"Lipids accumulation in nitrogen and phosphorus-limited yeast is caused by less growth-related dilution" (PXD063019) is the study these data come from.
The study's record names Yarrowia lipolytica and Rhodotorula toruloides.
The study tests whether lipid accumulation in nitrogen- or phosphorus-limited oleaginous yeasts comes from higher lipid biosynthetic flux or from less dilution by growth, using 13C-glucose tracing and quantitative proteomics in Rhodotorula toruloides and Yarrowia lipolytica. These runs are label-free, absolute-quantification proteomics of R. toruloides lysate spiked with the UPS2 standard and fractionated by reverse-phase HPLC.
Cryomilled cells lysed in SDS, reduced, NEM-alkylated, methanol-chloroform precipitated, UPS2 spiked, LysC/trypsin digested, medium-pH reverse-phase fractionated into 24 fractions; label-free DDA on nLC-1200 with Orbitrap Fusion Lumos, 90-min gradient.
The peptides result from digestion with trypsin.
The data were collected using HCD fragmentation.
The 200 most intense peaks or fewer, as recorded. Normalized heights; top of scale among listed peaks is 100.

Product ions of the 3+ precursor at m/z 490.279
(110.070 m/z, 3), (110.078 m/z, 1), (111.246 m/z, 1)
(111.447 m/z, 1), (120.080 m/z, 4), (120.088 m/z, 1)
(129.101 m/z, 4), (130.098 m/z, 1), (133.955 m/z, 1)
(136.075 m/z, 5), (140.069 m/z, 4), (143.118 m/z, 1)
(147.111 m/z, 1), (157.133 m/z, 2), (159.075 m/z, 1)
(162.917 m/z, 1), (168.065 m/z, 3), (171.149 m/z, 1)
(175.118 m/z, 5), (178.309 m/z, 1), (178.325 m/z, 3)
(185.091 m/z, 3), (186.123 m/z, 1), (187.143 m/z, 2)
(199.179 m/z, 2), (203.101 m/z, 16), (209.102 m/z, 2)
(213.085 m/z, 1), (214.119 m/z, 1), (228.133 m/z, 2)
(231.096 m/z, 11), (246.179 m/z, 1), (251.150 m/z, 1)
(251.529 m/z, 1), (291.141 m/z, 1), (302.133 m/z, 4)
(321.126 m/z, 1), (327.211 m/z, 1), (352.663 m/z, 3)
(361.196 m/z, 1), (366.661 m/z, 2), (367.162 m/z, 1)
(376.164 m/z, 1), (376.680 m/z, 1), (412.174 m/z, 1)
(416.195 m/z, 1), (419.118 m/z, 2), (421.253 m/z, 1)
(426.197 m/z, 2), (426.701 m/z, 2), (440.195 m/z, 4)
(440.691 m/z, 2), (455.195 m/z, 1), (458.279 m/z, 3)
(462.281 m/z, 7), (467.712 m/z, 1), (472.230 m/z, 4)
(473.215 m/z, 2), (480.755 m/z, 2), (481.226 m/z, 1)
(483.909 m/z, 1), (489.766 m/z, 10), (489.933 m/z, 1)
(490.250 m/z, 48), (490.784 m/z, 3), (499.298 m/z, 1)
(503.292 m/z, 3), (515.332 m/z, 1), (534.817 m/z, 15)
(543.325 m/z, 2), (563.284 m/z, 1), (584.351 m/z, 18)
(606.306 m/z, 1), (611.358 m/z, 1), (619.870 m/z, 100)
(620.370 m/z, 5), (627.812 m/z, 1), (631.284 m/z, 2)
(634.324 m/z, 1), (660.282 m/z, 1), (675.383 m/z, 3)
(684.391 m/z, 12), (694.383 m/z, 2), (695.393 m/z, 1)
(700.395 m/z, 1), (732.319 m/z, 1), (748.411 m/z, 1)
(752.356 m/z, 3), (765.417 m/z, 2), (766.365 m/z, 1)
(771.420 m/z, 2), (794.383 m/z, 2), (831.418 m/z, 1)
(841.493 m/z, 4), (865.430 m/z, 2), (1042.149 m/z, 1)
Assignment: TEAVARPAAVSQLR, probability 99%
Molecular formula: C62H109N21O20 | Monoisotopic mass: 1467.8158 Da | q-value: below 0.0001 | Cleavage: one end was not made by the enzyme
Fragment assignments: y1 at 175.118, y4 at 503.292, y8 at 841.493, y8^2+ at 421.253, y9^2+ at 499.298, y10^2+ at 534.817, y11^2+ at 584.351, y12^2+ at 619.870, y13^2+ at 684.391, b2 at 231.096, b3 at 302.133, y12-17^2+ at 611.358, y13-18^2+ at 675.383, b2-18 at 213.085, a2 at 203.101, int. VAR at 327.211, y12^2+ isotope at 620.370